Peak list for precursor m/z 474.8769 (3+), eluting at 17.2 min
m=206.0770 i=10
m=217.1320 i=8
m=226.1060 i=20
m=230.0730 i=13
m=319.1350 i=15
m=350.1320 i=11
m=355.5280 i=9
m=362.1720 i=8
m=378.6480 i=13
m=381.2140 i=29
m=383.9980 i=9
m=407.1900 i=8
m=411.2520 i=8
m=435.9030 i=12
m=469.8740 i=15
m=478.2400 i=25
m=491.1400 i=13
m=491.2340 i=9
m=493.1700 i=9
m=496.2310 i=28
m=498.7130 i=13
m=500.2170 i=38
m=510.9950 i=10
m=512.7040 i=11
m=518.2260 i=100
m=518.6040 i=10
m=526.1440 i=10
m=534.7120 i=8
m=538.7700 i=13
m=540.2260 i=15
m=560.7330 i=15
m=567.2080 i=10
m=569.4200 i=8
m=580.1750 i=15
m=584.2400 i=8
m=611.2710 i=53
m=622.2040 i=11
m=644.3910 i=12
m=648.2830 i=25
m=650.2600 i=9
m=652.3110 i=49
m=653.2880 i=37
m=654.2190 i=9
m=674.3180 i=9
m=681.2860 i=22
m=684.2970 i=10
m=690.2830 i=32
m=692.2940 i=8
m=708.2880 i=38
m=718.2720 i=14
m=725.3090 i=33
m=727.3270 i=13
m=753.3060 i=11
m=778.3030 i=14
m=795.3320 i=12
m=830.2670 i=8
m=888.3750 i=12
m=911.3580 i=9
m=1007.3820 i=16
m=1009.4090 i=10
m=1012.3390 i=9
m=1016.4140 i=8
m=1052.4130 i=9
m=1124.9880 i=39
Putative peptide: QDKYYNDDFSK
Match probability: 99%
Mods: none
Chemical formula: C63H87N15O23
Theoretical neutral mass: 1421.6099 Da
Precursor error: -0.7 ppm
Matched intensity: 31%
Bonds covered: 5 of 10
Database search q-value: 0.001
Protein's organism: Flavobacterium johnsoniae
Residues the ladder does not order: Q1-Y4, F9-K11
Matched peaks: 381.2140 (y3), 496.2310 (y4), 611.2710 (y5), 725.3090 (y6), 888.3750 (y7), 708.2880 (y6-17), 518.2260 (b4-17), 681.2860 (b5-17), 795.3320 (b6-17), 512.7040 (b8-18(2+)), 407.1900 (int(DKY))

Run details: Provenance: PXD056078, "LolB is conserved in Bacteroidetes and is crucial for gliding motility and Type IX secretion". The sample material stems from Flavobacterium johnsoniae. Proteins were proteolysed with trypsin. Measurements were performed with timsTOF Pro as the instrument.